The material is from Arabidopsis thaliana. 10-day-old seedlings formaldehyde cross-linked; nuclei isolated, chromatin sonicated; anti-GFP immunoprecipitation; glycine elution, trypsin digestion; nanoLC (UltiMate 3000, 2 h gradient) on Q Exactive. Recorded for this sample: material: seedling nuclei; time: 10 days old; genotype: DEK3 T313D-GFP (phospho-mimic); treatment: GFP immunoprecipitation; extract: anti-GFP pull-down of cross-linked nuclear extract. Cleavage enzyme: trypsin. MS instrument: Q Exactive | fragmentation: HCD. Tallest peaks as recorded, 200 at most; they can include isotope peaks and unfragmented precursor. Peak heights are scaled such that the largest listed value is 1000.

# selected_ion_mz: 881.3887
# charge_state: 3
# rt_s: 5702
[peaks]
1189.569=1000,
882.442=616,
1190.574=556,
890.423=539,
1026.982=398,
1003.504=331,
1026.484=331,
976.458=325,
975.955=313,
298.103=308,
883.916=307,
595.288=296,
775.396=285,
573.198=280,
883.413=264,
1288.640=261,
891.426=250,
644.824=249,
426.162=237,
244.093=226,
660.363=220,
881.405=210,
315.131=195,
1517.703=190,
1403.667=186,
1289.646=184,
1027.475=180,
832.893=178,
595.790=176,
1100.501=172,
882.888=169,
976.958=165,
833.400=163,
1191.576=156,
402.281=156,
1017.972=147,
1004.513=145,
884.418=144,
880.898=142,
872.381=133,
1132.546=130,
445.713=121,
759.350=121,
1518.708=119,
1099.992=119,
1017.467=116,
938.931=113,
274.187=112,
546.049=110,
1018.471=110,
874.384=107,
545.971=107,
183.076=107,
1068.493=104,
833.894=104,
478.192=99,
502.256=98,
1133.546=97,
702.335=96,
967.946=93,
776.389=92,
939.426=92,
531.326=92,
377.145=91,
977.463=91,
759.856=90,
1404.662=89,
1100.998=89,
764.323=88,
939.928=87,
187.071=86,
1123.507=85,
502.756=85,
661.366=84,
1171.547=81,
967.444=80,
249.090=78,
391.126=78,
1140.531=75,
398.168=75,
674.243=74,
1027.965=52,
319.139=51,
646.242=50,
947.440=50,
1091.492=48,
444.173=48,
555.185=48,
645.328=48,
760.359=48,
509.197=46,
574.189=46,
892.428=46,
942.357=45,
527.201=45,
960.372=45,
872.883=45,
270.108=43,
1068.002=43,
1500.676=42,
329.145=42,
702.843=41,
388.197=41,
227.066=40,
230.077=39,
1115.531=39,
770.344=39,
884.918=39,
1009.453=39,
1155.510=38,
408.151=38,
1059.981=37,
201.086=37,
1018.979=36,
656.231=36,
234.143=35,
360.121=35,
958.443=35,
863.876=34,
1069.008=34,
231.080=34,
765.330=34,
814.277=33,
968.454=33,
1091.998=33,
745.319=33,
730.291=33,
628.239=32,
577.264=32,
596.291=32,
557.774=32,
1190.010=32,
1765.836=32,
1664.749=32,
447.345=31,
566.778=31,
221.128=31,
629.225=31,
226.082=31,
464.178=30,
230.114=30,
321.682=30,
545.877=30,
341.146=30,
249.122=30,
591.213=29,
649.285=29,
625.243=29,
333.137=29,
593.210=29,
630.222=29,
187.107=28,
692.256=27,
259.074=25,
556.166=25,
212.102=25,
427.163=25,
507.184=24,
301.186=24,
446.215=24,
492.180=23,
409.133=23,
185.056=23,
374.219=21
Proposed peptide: EADQM(ox)TGQTFNDVGEIDDEEKVR
Conf.: high
Runners-up: none
Molecular formula: C107H168N30O46S
Calculated mass: 2641.1450 Da
Mass error: -0.3 ppm
Matched intensity: 78%
Cleavages seen: 19 of 22
Precursor neutral mass: 2641.144 Da
Peaks accounted for: 183.076 [b2-H2O] | 187.071 [internal-AD] | 201.086 [b2] | 212.102 [internal-QT-H2O] | 221.128 [internal-TF-CO] | 230.077 [internal-ND] | 230.114 [internal-QT] | 231.080 [internal-M(ox)T-H2O] | 244.093 [internal-DQ] | 249.090 [internal-M(ox)T] | 249.122 [internal-TF] | 274.187 [y2] | 298.103 [b3-H2O] | 315.131 [internal-ADQ] | 321.682 [y5-H2O^2+] | 329.145 [internal-NDV] | 377.145 [internal-QM(ox)T] | 388.197 [y6^2+] | 391.126 [internal-DQM(ox)] | 402.281 [y3] | 426.162 [b4-H2O] | 427.163 [b4-H2O isotope] | 444.173 [b4] | 445.713 [y7^2+] | 446.215 [y7^2+ isotope] | 478.192 [internal-TFND] | 502.256 [y8^2+] | 502.756 [y8^2+ isotope] | 531.326 [y4] | 557.774 [y9-H2O^2+] | 566.778 [y9^2+] | 573.198 [b5-H2O] | 574.189 [b5-NH3] | 591.213 [b5] | 595.288 [y10^2+] | 595.790 [y10^2+ isotope] | 596.291 [y10^2+ 2nd isotope] | 644.824 [y11^2+] | 645.328 [y11^2+ isotope] | 660.363 [y5] | 661.366 [y5 isotope] | 674.243 [b6-H2O] | 692.256 [b6] | 702.335 [y12^2+] | 702.843 [y12^2+ isotope] | 759.350 [y13^2+] | 759.856 [y13^2+ isotope] | 760.359 [y13^2+ 2nd isotope] | 775.396 [y6] | 832.893 [y14^2+] | 833.400 [y14^2+ isotope] | 883.413 [y15^2+] | 883.916 [y15^2+ isotope] | 884.418 [y15^2+ 2nd isotope] | 884.918 [y15^2+ 3rd isotope] | 890.423 [y7] | 891.426 [y7 isotope] | 892.428 [y7 2nd isotope] | 938.931 [y16-NH3^2+] | 939.426 [y16-NH3^2+ isotope] | 939.928 [y16-NH3^2+ 2nd isotope] | 947.440 [y16^2+] | 960.372 [b9-H2O] | 967.444 [y17-NH3^2+] | 967.946 [y17-NH3^2+ isotope] | 968.454 [y17-NH3^2+ 2nd isotope] | 975.955 [y17^2+] | 976.458 [y17^2+ isotope] | 976.958 [y17^2+ 2nd isotope] | 977.463 [y17^2+ 3rd isotope] | 1003.504 [y8] | 1004.513 [y8 isotope] | 1017.467 [y18-H2O^2+] | 1017.972 [y18-H2O^2+ isotope] | 1018.471 [y18-H2O^2+ 2nd isotope] | 1018.979 [y18-H2O^2+ 3rd isotope] | 1026.484 [y18^2+] | 1026.982 [y18^2+ isotope] | 1027.475 [y18^2+ 2nd isotope] | 1068.002 [y19-CH4SO^2+] | 1091.492 [y19-NH3^2+] | 1091.998 [y19-NH3^2+ isotope] | 1099.992 [y19^2+] | 1100.501 [y19^2+ isotope] | 1100.998 [y19^2+ 2nd isotope] | 1115.531 [y9-NH3] | 1132.546 [y9] | 1133.546 [y9 isotope] | 1155.510 [y20-NH3^2+] | 1171.547 [y10-H2O] | 1189.569 [y10] | 1190.574 [y10 isotope] | 1191.576 [y10 2nd isotope] | 1288.640 [y11] | 1289.646 [y11 isotope] | 1403.667 [y12] | 1404.662 [y12 isotope] | 1500.676 [y13-NH3] | 1517.703 [y13] | 1518.708 [y13 isotope] | 1664.749 [y14] | 1765.836 [y15]